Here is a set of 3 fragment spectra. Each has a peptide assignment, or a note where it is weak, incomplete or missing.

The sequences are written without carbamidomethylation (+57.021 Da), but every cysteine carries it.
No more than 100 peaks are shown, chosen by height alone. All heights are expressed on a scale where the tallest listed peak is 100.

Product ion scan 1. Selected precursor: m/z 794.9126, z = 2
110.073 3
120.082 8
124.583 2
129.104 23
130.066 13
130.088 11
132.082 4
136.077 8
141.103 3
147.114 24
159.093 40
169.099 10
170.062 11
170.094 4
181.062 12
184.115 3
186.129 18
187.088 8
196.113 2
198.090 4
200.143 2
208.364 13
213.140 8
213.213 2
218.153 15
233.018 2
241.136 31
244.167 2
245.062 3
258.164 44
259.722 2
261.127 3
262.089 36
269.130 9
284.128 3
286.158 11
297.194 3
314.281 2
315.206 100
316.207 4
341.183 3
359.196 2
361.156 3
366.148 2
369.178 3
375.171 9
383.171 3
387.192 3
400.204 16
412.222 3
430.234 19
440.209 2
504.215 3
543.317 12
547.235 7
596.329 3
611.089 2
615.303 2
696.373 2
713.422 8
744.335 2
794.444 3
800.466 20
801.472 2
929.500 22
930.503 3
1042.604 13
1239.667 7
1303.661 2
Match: WVNM[+15.9949]IESGIIDPAK (prob. 0.99)
Theoretical neutral mass: 1587.7967 Da
Mass error: +8.8 ppm
Backbone bonds with an ion: 11 of 13
Residues the ladder does not order: W1-V2, G8-I9
Matched peaks: 147.114 y1; 218.153 y2; 315.206 y3; 430.234 y4; 543.317 y5; 713.422 y7; 800.466 y8; 929.500 y9; 1042.604 y10; 1303.661 y12; 286.158 b2; 400.204 b3; 547.235 b4; 129.104 y1-H2O; 130.088 y1-NH3; 200.143 y2-H2O; 297.194 y3-H2O; 412.222 y4-H2O; 1239.667 y12-CH4SO; 383.171 b3-NH3; 596.329 b5-CH4SO; 258.164 a2; 141.103 internal PA-CO; 169.099 internal PA; 261.127 internal M[+15.9949]I; 262.089 internal NM[+15.9949]; 284.128 internal DPA; 361.156 internal VNM[+15.9949]; 375.171 internal NM[+15.9949]I; 387.192 internal IESG; 504.215 internal NM[+15.9949]IE; 159.093 immonium W; 316.207 y3 13C; 801.472 y8 13C; 930.503 y9 13C

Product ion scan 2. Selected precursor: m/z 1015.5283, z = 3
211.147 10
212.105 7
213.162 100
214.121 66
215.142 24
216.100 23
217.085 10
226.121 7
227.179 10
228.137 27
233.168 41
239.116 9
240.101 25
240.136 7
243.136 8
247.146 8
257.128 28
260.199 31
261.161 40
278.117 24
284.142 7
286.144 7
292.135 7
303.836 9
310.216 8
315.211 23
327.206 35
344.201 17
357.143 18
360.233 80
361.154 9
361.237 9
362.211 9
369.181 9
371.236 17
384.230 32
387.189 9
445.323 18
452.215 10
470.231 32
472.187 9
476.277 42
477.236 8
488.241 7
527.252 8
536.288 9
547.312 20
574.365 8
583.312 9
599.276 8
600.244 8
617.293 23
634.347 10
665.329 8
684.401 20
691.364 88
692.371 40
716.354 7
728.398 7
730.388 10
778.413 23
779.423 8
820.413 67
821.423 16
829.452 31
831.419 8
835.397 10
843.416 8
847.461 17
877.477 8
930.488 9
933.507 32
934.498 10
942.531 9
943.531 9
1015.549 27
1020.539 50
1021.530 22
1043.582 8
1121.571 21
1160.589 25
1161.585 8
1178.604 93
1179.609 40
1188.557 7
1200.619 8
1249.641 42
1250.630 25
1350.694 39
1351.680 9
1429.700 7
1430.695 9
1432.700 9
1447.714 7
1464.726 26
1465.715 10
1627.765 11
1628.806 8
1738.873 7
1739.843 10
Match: LVFLTDGTITVQQYNTAGTSLEGSASEIK picked at isotope +1 (prob. 0.70); LVFLTDGTITVQ[+0.9840]QYNTAGTSLEGSASEIK (prob. 0.10); LVFLTDGTITVQQ[+0.9840]YNTAGTSLEGSASEIK (prob. 0.10)
Matched peaks (best match): 260.199 y2; 476.277 y4; 547.312 y5; 634.347 y6; 691.364 y7; 820.413 y8; 933.507 y9; 1020.539 y10; 1121.571 y11; 1178.604 y12; 1249.641 y13; 1350.694 y14; 1464.726 y15; 213.162 b2; 360.233 b3; 574.365 b5; 847.461 b8; 371.236 y3-H2O; 1160.589 y12-H2O; 1447.714 y15-NH3; 728.398 b7-H2O; 829.452 b8-H2O; 942.531 b9-H2O; 1043.582 b10-H2O; 215.142 internal LT; 216.100 internal NT; 217.085 internal TD; 228.137 internal VQ; 233.168 internal FL-CO; 243.136 internal LE; 247.146 internal VF; 257.128 internal QQ; 261.161 internal FL; 278.117 internal YN; 292.135 internal QY; 344.201 internal FLT-H2O; 362.211 internal FLT; 387.189 internal LTDG; 477.236 internal FLTD; 361.237 b3 13C; 692.371 y7 13C; 821.423 y8 13C; 934.498 y9 13C; 943.531 b9-H2O 13C; 1021.530 y10 13C; 1161.585 y12-H2O 13C; 1179.609 y12 13C; 1250.630 y13 13C; 1351.680 y14 13C; 1465.715 y15 13C

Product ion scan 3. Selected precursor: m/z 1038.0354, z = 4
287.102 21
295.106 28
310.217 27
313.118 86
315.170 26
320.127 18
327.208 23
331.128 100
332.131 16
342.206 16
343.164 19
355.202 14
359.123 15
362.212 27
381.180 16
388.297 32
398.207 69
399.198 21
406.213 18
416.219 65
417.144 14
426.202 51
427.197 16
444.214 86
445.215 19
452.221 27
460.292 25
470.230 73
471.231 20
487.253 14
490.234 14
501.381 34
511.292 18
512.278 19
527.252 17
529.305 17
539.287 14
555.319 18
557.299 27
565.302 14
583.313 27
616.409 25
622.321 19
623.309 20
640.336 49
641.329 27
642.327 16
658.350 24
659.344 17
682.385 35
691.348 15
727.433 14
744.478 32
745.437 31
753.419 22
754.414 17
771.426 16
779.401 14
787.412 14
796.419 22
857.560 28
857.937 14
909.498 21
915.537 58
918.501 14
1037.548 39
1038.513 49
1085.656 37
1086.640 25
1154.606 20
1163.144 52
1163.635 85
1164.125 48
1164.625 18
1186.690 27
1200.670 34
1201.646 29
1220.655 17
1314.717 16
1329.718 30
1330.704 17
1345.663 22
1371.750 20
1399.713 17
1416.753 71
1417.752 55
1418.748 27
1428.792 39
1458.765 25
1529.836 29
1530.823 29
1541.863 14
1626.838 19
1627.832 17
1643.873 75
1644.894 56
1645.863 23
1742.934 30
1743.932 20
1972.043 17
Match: ESNIITLFLNDGFDENPGSIDLVNLSENNDIQDILKK picked at isotope +2 (prob. 0.45); ESNIITLFLNDGFDEN[+0.9840]PGSIDLVNLSENNDIQDILKK picked at isotope +1 (prob. 0.35); another sequence or form (prob. 0.20)
Matched peaks (best match): 388.297 y3; 501.381 y4; 616.409 y5; 744.478 y6; 857.560 y7; 1086.640 y9; 1200.670 y10; 1329.718 y11; 1416.753 y12; 1529.836 y13; 1643.873 y14; 1742.934 y15; 1163.144 y21²⁺; 331.128 b3; 444.214 b4; 557.299 b5; 658.350 b6; 771.426 b7; 918.501 b8; 727.433 y6-NH3; 1399.713 y12-NH3; 1626.838 y14-NH3; 1154.606 y21-NH3²⁺; 313.118 b3-H2O; 426.202 b4-H2O; 539.287 b5-H2O; 640.336 b6-H2O; 641.329 b6-NH3; 753.419 b7-H2O; 416.219 a4; 529.305 a5; 1037.548 precursor⁴⁺; 287.102 internal NDG; 315.170 internal SNI; 320.127 internal DGF; 327.208 internal LVN; 342.206 internal IDL; 343.164 internal LND; 355.202 internal PGSI; 359.123 internal DEN; 362.212 internal TLF; 470.230 internal PGSID; 471.231 internal NDIQ; 490.234 internal FLND; 583.313 internal PGSIDL; 332.131 b3 13C; 445.215 b4 13C; 642.327 b6-NH3 13C; 659.344 b6 13C; 754.414 b7-H2O 13C; 1163.635 y21²⁺ 13C; 1164.125 y21²⁺ 13C2; 1164.625 y21²⁺ 13C3; 1330.704 y11 13C; 1417.752 y12 13C; 1418.748 y12 13C2; 1530.823 y13 13C; 1627.832 y14-NH3 13C; 1644.894 y14 13C; 1743.932 y15 13C

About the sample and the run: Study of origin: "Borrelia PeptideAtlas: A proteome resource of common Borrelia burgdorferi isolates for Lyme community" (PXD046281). Origin (species): Borreliella burgdorferi.